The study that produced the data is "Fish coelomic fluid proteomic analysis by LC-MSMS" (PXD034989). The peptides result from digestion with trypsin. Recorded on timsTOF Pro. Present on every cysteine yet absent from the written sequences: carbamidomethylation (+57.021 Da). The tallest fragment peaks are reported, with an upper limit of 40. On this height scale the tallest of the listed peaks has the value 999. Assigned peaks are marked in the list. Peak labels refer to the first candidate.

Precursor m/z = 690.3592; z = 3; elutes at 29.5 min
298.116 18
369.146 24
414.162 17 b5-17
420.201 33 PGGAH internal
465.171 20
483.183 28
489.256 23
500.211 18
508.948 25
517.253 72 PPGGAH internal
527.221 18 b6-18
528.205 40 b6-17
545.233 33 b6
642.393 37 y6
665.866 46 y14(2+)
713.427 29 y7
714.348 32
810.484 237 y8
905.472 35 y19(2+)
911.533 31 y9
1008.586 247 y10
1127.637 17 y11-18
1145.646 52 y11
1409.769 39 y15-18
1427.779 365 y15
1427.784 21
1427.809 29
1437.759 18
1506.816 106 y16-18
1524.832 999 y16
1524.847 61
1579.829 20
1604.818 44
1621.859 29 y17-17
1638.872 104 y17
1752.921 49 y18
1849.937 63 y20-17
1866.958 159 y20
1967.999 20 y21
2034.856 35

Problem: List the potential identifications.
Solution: TTGGNNPPGGAHPTPAASPVLR
Match probability: 99%
Alternatives: -

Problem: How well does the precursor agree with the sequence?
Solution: From the calculated m/z, 690.3556, an error of +5.2 ppm follows.

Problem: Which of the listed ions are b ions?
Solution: b6.